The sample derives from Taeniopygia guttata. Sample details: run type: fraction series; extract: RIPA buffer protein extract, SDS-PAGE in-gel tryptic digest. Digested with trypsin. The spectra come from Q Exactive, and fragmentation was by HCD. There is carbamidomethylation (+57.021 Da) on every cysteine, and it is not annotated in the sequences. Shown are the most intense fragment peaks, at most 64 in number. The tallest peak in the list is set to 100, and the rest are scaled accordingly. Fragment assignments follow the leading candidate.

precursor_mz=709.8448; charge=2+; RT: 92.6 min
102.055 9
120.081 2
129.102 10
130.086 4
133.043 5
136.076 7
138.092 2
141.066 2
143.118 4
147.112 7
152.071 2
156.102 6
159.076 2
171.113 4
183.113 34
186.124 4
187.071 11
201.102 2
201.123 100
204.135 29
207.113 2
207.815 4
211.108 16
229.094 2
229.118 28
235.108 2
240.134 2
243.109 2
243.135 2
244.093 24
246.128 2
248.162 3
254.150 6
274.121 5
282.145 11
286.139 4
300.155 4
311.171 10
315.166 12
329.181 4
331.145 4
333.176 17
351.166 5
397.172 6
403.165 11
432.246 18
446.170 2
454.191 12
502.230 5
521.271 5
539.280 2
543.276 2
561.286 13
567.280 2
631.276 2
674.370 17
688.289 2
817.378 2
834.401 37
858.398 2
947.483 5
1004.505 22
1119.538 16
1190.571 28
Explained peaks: a_1 = 102.06 | y_1-H2O = 129.10 | y_1-NH3 = 130.09 | immonium C(cam) = 133.04 | int VA-CO = 143.12 | y_1 = 147.11 | int AD-CO = 159.08 | int VA = 171.11 | y_2-H2O = 186.12 | int AD = 187.07 | a_2 = 201.12 | y_2 = 204.14 | b_2-H2O = 211.11 | b_2 = 229.12 | int LE = 243.14 | int ADG = 244.09 | int LC-CO = 246.13 | int LC = 274.12 | b_3-H2O = 282.15 | int VAD = 286.14 | b_3 = 300.16 | y_3-H2O = 315.17 | int GLC = 331.15 | y_3 = 333.18 | b_4-H2O = 397.17 | int CLE = 403.17 | y_4 = 432.25 | int DGLC = 446.17 | b_5-H2O = 454.19 | int CLEV = 502.23 | y_5-H2O = 543.28 | y_5 = 561.29 | b_6-H2O = 567.28 | y_6 = 674.37 | y_7-NH3 = 817.38 | y_7 = 834.40 | b_8 = 858.40 | y_8 = 947.48 | y_9 = 1004.51 | y_10 = 1119.54 | y_11 = 1190.57
Best match: EVADGLCLEVEGK
Est. probability: 99%
Formula: C59H99N15O23S
Theoretical neutral mass: 1417.6759 Da
Matched intensity: 83%
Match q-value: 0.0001
From protein: Tumor protein, translationally-controlled 1 (TPT1, A0A674GUS9)
Protein positions: 22-34
Species: Taeniopygia guttata
Stretches of unproven order: E1-V2